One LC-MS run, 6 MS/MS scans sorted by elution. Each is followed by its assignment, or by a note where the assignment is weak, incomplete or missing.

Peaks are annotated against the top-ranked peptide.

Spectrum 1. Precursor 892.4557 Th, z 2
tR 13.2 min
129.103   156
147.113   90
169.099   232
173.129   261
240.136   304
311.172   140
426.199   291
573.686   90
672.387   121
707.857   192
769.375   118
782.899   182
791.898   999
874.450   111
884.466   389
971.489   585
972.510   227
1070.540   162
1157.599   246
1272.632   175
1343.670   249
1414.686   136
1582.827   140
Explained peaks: y1 = 147.113, y6 = 672.387, y8 = 884.466, y9 = 971.489, y10 = 1070.540, y11 = 1157.599, y12 = 1272.632, y13 = 1343.670, y14 = 1414.686, y14++ = 707.857, y16++ = 791.898, y1-H2O = 129.103, y16-H2O++ = 782.899, a2 = 173.129, int(PA) = 169.099, int(PAA) = 240.136, int(PAAA) = 311.172, int(PAAAD) = 426.199
Plausible peptides:
1. TVPAAADSVSPDSQRPGK at M+1	secure
Cleavages seen: 10 of 17

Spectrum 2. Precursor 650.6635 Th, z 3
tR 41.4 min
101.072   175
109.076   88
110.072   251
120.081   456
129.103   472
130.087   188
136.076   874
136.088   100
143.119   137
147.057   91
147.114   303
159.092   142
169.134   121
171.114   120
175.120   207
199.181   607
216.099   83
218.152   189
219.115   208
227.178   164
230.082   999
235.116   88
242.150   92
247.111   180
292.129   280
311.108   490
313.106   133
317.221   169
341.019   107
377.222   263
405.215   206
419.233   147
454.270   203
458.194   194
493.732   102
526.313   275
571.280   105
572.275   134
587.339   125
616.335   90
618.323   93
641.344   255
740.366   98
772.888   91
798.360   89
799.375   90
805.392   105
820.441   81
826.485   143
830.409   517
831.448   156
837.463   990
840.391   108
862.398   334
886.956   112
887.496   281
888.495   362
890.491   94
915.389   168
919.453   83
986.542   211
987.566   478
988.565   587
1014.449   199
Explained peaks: y1 = 175.120, y4 = 526.313, y5 = 641.344, y7 = 837.463, y7++ = 419.233, y15++ = 862.398, b2 = 227.178, b8 = 915.389, b9 = 1014.449, y7-NH3 = 820.441, y15-CH4SO++ = 830.409, a2 = 199.181, H immonium = 110.072
Plausible peptides:
1. LLDTDTSM[Oxidation]VVPVDTHIR + a sodium ion in place of a proton (+21.982 Da) (site open)	uncertain

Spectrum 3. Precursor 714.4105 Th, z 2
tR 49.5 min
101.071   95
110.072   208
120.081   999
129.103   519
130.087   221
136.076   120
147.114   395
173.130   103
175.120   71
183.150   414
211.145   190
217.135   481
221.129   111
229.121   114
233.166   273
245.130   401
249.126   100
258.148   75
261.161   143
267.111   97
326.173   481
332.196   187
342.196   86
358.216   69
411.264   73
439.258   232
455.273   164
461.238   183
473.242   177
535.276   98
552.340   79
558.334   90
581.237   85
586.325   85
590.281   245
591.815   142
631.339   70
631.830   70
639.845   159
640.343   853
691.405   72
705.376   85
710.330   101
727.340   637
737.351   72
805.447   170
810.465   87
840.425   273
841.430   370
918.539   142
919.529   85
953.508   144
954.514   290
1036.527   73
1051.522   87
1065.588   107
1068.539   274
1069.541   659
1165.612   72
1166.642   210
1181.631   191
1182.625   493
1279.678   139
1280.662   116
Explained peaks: y1 = 147.114, y6 = 691.405, y7 = 805.447, y8 = 918.539, y9 = 1065.588, y10 = 1166.642, b2 = 261.161, y1-H2O = 129.103, y1-NH3 = 130.087, a2 = 233.166, F immonium = 120.081
Plausible peptides:
1. IFTFLNSSEIKK at M+1	favoured

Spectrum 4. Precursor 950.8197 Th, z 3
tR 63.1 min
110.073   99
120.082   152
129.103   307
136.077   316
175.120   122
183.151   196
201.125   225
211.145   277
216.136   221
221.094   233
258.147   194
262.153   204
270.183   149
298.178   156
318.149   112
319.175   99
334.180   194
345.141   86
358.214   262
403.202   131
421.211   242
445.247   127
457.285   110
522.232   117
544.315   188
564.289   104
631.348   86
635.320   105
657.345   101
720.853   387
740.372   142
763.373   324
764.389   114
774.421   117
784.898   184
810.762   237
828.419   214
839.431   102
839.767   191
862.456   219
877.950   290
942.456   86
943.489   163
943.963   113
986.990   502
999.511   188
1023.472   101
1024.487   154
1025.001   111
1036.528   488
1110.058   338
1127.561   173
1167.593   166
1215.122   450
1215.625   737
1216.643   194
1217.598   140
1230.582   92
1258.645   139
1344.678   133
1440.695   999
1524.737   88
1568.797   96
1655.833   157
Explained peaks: y1 = 175.120, y2 = 262.153, y4 = 522.232, y5 = 635.320, y6 = 763.373, y7 = 862.456, y8 = 999.511, y9 = 1127.561, y9++ = 564.289, y12 = 1440.695, y12++ = 720.853, y13 = 1568.797, y13++ = 784.898, y14 = 1655.833, y14++ = 828.419, y15++ = 877.950, y17++ = 986.990, y18++ = 1036.528, y19++ = 1110.058, y21++ = 1215.122, y22++ = 1258.645, y22+++ = 839.431, b2 = 221.094, b3 = 334.180, b4 = 421.211, b6 = 631.348, b4-H2O = 403.202, int(PL-CO) = 183.151, int(IS) = 201.125, int(PL) = 211.145, int(SK) = 216.136, int(GIS) = 258.147, int(ISP) = 298.178, int(VSM) = 318.149, int(SEQ) = 345.141, int(PLF) = 358.214, int(SPLF) = 445.247, int(PLFV) = 457.285, int(PLFVS) = 544.315, H immonium = 110.073, F immonium = 120.082, Y immonium = 136.077, y22+++ 13C = 839.767, y21++ 13C = 1215.625
Plausible peptides:
1. YGISPLFVSMVSKPSEQHVQIMESR at M+1	secure
Cleavages seen: 18 of 24

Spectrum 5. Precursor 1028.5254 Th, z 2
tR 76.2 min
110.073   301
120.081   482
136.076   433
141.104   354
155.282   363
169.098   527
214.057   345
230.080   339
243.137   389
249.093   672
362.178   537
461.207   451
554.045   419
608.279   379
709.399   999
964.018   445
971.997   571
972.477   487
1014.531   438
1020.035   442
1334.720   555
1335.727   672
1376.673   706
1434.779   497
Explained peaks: y6 = 709.399, y11 = 1334.720, b2 = 249.093, b3 = 362.178, H immonium = 110.073, F immonium = 120.081, Y immonium = 136.076, y11 13C = 1335.727
Plausible peptides:
1. TM[Oxidation]LMDLFYTTIPNHLTK at M+1	uncertain

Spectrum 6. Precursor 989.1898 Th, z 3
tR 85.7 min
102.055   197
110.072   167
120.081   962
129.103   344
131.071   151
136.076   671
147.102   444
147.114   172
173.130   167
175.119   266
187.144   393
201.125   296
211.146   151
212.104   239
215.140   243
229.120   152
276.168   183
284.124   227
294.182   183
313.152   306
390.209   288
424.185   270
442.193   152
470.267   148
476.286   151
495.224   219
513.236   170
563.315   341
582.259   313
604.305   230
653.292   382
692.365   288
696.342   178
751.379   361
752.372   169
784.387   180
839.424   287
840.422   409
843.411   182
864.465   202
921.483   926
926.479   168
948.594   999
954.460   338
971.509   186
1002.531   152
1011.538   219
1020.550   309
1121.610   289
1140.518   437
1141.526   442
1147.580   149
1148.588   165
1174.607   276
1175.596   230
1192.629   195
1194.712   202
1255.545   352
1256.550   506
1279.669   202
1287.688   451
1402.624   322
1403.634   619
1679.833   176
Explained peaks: y1 = 175.119, y4 = 390.209, y6 = 604.305, y7 = 751.379, y8 = 864.465, y9 = 921.483, y10 = 1020.550, y11 = 1121.610, y12 = 1192.629, y13 = 1279.669, b2 = 211.146, b10 = 1011.538, b11 = 1174.607, b12 = 1287.688, y10-H2O = 1002.531, y12-NH3 = 1175.596, int(PNT) = 313.152, E immonium = 102.055, F immonium = 120.081, Y immonium = 136.076
Plausible peptides:
1. LPN[Deamidated]GLTIATEYIPNTSSATVGIFVDAGSR	probable
Precursor mass error: +13.3 ppm
Cleavages seen: 14 of 28

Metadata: This one is from Saccharomyces cerevisiae. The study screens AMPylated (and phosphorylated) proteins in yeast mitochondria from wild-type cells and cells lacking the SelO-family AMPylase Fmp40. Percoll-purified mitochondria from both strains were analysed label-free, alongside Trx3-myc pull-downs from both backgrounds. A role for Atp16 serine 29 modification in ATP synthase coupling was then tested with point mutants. enzyme=trypsin. The fragmentation method was HCD.